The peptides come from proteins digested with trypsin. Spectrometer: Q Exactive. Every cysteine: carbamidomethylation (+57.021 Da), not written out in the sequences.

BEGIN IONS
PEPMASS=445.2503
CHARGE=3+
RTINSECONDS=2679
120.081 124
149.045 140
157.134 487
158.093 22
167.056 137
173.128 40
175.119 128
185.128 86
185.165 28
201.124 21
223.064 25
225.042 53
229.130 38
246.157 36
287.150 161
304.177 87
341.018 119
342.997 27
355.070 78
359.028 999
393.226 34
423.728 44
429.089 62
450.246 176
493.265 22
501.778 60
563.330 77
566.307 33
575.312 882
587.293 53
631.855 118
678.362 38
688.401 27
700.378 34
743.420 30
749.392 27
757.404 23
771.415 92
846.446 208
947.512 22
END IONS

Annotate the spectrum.
175.12 -> y_1 +R, 246.16 -> y_2 +A, 393.23 -> y_3 +F, 450.25 -> y_4 +G, 563.33 -> y_5 +L, 749.39 -> y_7 +GE, 846.45 -> y_8 +P, 423.73 -> y_8(2+), 501.78 -> y_9(2+) +R, 575.31 -> y_10(2+) +F, 631.86 -> y_11(2+) +L, 185.13 -> b_2 +AL, 771.42 -> b_7, 158.09 -> y_1-17, 229.13 -> y_2-17, 493.27 -> y_9-17(2+), 566.31 -> y_10-18(2+), 157.13 -> a_2, 743.42 -> a_7, 304.18 -> internal FR, 120.08 -> imm. F

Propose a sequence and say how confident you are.
* ALFRPGELGFAR 0.99

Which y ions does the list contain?
y1, y2, y3, y4, y5, y7, y8, y9, y10 and y11.

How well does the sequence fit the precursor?
Since the calculated m/z is 445.2507, the error works out to -0.9 ppm.